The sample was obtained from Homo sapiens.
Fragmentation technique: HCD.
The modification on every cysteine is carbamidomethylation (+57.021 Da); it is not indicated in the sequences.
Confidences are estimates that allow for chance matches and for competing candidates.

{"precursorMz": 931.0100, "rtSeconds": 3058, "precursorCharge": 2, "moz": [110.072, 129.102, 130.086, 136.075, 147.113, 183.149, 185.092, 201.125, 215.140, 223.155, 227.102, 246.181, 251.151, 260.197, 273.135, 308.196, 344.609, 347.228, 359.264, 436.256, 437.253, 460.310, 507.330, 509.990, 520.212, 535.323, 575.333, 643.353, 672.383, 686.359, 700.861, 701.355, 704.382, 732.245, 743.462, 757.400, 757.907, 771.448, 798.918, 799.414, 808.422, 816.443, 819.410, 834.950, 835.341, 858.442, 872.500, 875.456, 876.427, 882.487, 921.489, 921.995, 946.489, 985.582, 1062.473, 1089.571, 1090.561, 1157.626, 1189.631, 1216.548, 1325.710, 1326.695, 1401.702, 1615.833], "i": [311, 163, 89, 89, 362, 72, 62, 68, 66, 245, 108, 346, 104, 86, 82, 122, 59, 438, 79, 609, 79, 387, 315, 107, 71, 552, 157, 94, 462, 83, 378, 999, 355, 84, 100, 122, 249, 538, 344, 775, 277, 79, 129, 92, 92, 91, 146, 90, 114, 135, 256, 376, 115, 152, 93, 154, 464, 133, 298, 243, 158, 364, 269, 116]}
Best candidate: PPIQVHVTLGN[Deamidated]EDLTVK
Assignment confidence: near certain
Formula: C83H137N21O27 | Monoisotopic mass: 1859.9993 Da | Mass error: +3.3 ppm | Bonds covered: 14 of 16 | Source protein: [Pyruvate dehydrogenase (acetyl-transferring)] kinase isozyme 1, mitochondrial (PDK1, Q15118) | Organism: Homo sapiens | Precursor neutral mass: 1860.005 Da
Peak assignments: 701.355 -> b13(2+), 799.414 -> b15-H2O(2+), 436.256 -> b4, 535.323 -> b5, 771.448 -> b7, 1090.561 -> y10, 672.383 -> b6, 347.228 -> y3, 460.310 -> y4, 921.995 -> prec-H2O(2+), 1326.695 -> y12, 147.113 -> y1, 704.382 -> y6, 246.181 -> y2, 507.330 -> a5, 110.072 -> imm H, 1189.631 -> y11, 808.422 -> b15(2+), 1401.702 -> b13, 129.102 -> y1-H2O, 575.333 -> int PIQVH, 985.582 -> b9, 872.500 -> b8, 882.487 -> y16(2+), 1157.626 -> b11, 819.410 -> y7, 308.196 -> b3, 1615.833 -> b15, 876.427 -> y8, 130.086 -> y1-NH3, 437.253 -> int VHVT, 201.125 -> int VT, 215.140 -> int TL